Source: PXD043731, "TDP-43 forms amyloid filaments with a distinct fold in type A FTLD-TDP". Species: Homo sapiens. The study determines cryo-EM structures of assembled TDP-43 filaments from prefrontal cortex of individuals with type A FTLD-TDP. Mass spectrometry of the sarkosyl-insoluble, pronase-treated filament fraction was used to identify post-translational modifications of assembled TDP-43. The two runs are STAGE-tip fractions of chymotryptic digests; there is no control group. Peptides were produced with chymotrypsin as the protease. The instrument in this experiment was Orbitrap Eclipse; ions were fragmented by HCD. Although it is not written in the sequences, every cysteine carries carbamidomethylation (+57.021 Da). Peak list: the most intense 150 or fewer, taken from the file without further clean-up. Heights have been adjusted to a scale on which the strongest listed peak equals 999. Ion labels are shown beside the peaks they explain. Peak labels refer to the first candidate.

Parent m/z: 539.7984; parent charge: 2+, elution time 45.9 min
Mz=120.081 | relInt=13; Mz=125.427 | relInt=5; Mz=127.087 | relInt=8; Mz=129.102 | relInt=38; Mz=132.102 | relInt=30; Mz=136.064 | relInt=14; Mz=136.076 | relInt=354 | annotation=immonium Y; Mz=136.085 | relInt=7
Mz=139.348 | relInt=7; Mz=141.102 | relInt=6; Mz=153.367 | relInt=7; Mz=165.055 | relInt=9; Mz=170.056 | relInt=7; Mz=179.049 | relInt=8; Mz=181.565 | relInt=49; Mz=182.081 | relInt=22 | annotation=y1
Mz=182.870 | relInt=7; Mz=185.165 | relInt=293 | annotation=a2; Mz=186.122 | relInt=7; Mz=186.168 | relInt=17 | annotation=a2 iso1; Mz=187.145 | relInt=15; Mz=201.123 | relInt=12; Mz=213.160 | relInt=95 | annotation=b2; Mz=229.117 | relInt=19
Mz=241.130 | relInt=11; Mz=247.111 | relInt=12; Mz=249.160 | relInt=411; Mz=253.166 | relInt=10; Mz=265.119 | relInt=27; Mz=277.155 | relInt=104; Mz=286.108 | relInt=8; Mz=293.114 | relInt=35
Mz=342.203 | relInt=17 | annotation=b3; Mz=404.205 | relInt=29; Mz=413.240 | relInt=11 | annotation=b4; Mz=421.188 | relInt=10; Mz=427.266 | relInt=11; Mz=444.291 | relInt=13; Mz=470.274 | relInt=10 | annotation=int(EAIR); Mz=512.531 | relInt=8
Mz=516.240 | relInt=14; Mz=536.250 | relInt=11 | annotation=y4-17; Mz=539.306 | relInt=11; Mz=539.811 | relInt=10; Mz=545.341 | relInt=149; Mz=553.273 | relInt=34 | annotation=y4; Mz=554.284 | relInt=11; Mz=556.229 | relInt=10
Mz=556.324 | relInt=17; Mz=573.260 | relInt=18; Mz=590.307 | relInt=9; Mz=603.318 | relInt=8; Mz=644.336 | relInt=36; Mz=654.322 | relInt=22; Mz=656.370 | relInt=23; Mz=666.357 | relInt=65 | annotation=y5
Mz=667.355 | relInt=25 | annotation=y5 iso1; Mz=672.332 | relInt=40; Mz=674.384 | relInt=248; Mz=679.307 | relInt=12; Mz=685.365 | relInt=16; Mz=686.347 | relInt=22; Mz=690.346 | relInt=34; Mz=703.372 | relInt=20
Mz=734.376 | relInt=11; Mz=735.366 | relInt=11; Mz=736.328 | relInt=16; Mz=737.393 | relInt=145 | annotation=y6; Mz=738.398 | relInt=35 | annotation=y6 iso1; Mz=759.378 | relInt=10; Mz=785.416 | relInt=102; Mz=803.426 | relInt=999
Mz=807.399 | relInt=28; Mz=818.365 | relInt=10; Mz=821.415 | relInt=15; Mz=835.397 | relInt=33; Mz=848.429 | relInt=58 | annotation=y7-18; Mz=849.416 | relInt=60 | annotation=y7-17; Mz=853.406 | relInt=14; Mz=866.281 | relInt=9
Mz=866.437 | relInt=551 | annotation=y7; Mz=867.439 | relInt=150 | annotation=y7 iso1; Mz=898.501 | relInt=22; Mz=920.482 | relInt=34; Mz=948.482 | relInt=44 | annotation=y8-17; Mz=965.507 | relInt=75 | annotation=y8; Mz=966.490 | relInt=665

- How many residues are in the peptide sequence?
  The peptide has 9 residues.

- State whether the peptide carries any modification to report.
  Modifications to report: none.

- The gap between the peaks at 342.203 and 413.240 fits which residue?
  The two peaks differ by 71.037; this matches alanine (A), residue mass 71.037.

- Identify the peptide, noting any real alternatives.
  LVEAIRTNY
P(correct): 99%

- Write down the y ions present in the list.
  y1, y4, y5, y6, y7 and y8.

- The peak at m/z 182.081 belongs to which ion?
  The signal at m/z 182.081 is annotated y1: the last residue (Y), charge 1+.